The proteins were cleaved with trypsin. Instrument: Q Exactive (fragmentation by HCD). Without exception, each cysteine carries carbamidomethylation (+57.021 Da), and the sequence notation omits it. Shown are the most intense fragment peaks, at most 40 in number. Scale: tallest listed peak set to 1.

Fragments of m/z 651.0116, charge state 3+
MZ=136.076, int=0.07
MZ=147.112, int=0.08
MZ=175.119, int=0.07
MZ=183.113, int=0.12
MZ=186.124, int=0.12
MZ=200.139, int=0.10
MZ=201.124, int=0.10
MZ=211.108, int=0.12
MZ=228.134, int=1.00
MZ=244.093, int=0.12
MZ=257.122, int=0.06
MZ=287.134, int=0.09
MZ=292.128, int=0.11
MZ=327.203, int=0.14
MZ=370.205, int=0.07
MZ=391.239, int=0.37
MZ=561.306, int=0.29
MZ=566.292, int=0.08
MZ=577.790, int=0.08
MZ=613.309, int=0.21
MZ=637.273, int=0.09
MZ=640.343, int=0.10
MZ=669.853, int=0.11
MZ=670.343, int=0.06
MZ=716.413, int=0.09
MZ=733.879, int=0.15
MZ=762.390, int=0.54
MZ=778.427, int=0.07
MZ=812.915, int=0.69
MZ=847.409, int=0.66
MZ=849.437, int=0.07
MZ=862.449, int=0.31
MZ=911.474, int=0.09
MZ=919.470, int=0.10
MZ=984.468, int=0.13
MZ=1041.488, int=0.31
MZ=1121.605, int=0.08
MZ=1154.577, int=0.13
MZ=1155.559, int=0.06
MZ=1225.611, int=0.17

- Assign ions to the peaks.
  175.119 = y1, 637.273 = y6, 847.409 = y8, 984.468 = y9, 1041.488 = y10, 1154.577 = y11, 577.790 = y11^2+, 1225.611 = y12, 613.309 = y12^2+, 669.853 = y13^2+, 733.879 = y15^2+, 762.390 = y16^2+, 812.915 = y17^2+, 862.449 = y18^2+, 919.470 = y19^2+, 228.134 = b2, 327.203 = b3, 211.108 = b2-NH3, 200.139 = a2, 183.113 = internal-VT-H2O, 201.124 = internal-VT, 287.134 = internal-TGGA

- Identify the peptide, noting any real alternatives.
  INVTGGAIALGHPIGCSGTR
Match confidence: 99%

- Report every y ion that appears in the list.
  y1, y6, y8, y9, y10, y11, y12, y13, y15, y16, y17, y18 and y19.

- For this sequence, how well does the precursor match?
  The mass error is +1.3 ppm, as the calculated m/z is 651.0108.